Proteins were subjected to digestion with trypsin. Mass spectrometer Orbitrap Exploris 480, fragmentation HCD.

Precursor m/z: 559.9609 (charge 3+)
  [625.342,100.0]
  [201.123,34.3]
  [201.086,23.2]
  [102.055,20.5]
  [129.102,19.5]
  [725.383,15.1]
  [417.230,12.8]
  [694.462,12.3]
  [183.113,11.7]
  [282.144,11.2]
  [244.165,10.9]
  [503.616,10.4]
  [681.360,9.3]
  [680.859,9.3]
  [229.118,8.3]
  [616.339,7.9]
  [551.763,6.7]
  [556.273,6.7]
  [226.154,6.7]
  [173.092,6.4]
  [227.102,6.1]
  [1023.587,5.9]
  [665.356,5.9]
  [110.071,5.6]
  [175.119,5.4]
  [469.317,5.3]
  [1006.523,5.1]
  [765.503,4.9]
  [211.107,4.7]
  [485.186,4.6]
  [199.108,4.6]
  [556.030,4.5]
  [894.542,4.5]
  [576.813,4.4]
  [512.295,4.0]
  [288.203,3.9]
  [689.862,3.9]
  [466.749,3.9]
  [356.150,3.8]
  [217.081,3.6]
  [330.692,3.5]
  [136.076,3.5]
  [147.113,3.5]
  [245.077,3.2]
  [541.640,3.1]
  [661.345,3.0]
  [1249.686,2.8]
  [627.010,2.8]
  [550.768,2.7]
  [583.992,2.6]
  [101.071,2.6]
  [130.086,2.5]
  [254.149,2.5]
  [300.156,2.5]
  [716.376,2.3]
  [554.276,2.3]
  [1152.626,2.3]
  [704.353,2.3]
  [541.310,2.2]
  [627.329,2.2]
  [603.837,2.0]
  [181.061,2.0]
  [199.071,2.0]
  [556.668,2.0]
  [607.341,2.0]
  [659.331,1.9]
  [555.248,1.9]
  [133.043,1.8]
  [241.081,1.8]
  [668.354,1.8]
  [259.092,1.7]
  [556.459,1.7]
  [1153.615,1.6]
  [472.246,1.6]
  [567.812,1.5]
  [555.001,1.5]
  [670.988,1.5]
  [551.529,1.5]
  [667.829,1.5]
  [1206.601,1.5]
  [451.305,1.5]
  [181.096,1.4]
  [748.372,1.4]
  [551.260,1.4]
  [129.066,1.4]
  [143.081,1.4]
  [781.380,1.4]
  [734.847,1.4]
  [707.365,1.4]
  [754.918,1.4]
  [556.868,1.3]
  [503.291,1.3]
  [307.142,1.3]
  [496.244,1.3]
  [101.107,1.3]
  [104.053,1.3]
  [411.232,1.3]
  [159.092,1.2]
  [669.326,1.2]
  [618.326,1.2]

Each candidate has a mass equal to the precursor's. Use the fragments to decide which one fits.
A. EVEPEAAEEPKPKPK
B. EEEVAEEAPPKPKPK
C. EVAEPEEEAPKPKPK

C
Ion matches (b and y): 8 for A, 5 for B and 16 for C.

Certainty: near certain
Fragment ions: 101.107: immonium K, 102.055: a(1)+, 129.102: y(1)-H2O+, 130.086: y(1)-NH3+, 147.113: y(1)+, 173.092: internal-AE-CO, 199.108: internal-EP-CO, 201.086: internal-AE, 201.123: a(2)+, 211.107: b(2)-H2O+, 226.154: y(2)-H2O+, 227.102: internal-EP, 229.118: b(2)+, 241.081: internal-EE-H2O, 244.165: y(2)+, 259.092: internal-EE, 282.144: b(3)-H2O+, 300.156: b(3)+, 451.305: y(4)-H2O+, 469.317: y(4)+, 485.186: internal-EPEE, 503.291: y(9)-H2O++, 512.295: y(9)++, 567.812: y(10)-H2O++, 576.813: y(10)++, 616.339: y(11)-H2O++, 625.342: y(11)++, 680.859: y(12)-H2O++, 681.360: y(12)-NH3++, 689.862: y(12)++, 694.462: y(6)+, 716.376: y(13)-H2O++, 725.383: y(13)++, 765.503: y(7)+, 894.542: y(8)+, 1023.587: y(9)+, 1152.626: y(10)+, 1249.686: y(11)+